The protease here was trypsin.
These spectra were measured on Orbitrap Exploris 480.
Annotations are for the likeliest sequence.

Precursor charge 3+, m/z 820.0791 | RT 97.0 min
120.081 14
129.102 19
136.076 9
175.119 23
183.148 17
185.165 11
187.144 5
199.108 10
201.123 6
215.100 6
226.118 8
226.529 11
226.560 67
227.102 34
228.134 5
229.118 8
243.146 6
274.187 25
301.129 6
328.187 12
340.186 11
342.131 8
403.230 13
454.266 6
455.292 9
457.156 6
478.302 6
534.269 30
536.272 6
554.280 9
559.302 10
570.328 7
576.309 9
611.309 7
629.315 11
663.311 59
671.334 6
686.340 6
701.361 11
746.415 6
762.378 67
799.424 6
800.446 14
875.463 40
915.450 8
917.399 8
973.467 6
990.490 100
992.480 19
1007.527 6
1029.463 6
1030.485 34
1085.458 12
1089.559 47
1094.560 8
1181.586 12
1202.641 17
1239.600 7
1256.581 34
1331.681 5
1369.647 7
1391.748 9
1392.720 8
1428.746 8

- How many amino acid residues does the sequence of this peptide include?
  The peptide is 21 residues long.

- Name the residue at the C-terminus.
  Arginine (R).

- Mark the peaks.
  990.49: y8, 762.38: y6, 663.31: y5, 1089.56: y9, 875.46: y7, 227.10: internal-PE, 1030.49: b9, 1256.58: b11, 534.27: y4, 274.19: y2, 175.12: y1, 1202.64: y10, 403.23: y3, 328.19: internal-LVD, 340.19: internal-PEL, 701.36: b6, 199.11: internal-PE-CO, 554.28: internal-PELVD, 455.29: b4, 342.13: internal-DPE, 915.45: b8, 229.12: internal-DL, 1428.75: y12, 570.33: b5, 457.16: internal-DDPE, 973.47: y8-NH3, 215.10: internal-VD, 201.12: internal-DL-CO, 536.27: y9-H2O++, 243.15: internal-NK, 228.13: b2, 1331.68: y11

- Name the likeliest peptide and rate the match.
  INKVDMVDDPELVDLVEMEVR (prob. 0.99)